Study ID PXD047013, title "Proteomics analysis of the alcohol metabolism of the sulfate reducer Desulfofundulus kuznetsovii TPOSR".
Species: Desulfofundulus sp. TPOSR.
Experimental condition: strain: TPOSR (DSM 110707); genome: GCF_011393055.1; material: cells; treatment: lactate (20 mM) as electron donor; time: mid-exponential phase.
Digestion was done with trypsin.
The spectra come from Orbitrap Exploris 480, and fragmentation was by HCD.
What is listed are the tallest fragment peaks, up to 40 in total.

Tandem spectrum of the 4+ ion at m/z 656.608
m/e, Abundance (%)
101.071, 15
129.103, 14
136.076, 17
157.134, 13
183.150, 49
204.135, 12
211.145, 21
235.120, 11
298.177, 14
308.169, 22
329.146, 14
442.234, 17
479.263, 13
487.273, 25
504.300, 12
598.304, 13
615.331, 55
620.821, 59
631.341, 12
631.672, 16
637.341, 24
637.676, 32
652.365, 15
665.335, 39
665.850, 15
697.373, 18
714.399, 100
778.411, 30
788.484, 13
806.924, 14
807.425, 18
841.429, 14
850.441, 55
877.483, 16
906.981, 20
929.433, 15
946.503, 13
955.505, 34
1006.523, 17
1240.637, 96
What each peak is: 101.071 = imm(Q), 129.103 = y1-H2O, 183.150 = internal PL-CO, 204.135 = y2, 211.145 = internal PL, 235.120 = internal PH, 298.177 = internal PLS, 308.169 = b5++, 479.263 = y5, 487.273 = b4, 598.304 = b5-NH3, 615.331 = b5, 620.821 = y12++, 637.341 = y19+++, 637.676 = y19+++ isotope, 665.335 = y7, 697.373 = b6-NH3, 714.399 = b6, 778.411 = y8, 806.924 = y16++, 807.425 = b23+++, 841.429 = y17-H2O++, 850.441 = y17++, 877.483 = y9, 906.981 = y18++, 946.503 = y19-H2O++, 955.505 = y19++, 1006.523 = y10, 1240.637 = y12
Proposed peptide: KNMIQVPLSGTTIPHEVIGEFGAGK
Conf.: confident
Not ruled out: none found
Modified residues: none | Formula: C117H191N31O35S | Calculated monoisotopic mass: 2622.3840 Da